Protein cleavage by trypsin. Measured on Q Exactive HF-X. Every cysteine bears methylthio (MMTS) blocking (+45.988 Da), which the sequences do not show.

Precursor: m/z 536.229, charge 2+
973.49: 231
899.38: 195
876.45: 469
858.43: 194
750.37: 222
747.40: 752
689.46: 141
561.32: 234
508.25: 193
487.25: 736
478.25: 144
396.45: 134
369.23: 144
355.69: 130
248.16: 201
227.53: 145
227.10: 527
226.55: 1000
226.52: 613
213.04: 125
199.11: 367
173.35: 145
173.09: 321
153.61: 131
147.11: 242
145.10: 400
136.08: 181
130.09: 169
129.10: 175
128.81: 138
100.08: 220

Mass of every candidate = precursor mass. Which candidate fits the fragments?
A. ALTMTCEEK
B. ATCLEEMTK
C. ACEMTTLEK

Answer: B

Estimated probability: 0.99
Assigned peaks: 147.11 y1; 248.16 y2; 508.25 y4; 750.37 y6; 899.38 y7; 173.09 b2; 129.10 y1-H2O; 130.09 y1-NH3; 145.10 a2